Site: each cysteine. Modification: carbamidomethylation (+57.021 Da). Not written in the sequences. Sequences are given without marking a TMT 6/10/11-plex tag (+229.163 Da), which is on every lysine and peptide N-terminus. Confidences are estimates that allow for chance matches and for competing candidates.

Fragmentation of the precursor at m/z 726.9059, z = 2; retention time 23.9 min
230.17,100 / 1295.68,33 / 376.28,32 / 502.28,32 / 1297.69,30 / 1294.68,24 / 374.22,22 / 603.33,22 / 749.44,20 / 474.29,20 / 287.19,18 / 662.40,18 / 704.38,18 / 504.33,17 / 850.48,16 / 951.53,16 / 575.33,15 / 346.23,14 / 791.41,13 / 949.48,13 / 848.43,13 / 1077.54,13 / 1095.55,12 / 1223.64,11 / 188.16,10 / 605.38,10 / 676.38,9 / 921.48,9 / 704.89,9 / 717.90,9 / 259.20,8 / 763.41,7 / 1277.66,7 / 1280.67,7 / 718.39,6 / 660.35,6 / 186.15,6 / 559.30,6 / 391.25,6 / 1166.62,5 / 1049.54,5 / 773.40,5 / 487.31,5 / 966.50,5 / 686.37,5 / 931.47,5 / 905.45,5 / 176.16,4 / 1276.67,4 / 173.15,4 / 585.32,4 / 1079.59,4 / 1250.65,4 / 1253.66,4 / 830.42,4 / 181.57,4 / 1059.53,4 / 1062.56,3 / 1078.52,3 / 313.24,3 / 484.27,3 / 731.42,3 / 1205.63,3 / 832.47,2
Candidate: GSQTTSGTQK
Confidence: 99%
Theoretical neutral mass: 1451.7986 Da | Precursor error: -0.9 ppm | Share of listed intensity explained: 72% | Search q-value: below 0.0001 | Protein: Protein piccolo (Pclo, Q9QYX7) | Protein's organism: Mus musculus
Fragment annotation: 230.17 = intact tag; 259.20 = a1; 287.19 = b1; 346.23 = a2; 374.22 = b2; 376.28 = y1; 474.29 = a3; 484.27 = b3-H2O; 487.31 = y2-NH3; 502.28 = b3; 504.33 = y2; 575.33 = a4; 585.32 = b4-H2O; 603.33 = b4; 605.38 = y3; 662.40 = y4; 676.38 = a5; 686.37 = b5-H2O; 704.38 = b5; 717.90 = precursor-H2O++; 718.39 = precursor-NH3++; 731.42 = y5-H2O; 749.44 = y5; 763.41 = a6; 773.40 = b6-H2O; 791.41 = b6; 830.42 = b7-H2O; 832.47 = y6-H2O; 848.43 = b7; 850.48 = y6; 921.48 = a8; 931.47 = b8-H2O; 949.48 = b8; 951.53 = y7; 1049.54 = a9; 1059.53 = b9-H2O; 1062.56 = y8-NH3; 1077.54 = b9; 1079.59 = y8; 1166.62 = y9

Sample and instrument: The sample analysed here came from Mus musculus. The study asks how loss of the kinases NDR1 and NDR2 in neurons affects brain proteostasis, endocytosis and autophagy. Hippocampi from five neuron-specific Ndr1/2 double knockout mice and five control littermates at postnatal day 20 were TMT 10-plex labelled and analysed for total proteome and phosphoproteome. Only two runs are deposited: one high-pH fraction of the total proteome acquired with two fragmentation methods. Recorded for this sample: strain: C57BL/6J background; material: hippocampus; time: postnatal day 20; extract: total proteome (phospho-enrichment flow-through), high-pH reversed-phase fraction; tmt mix: 5 control and 5 Ndr1/2 double knockout hippocampi; fraction: high-pH fraction 4. Protein cleavage by trypsin. Acquired on Orbitrap Eclipse with HCD.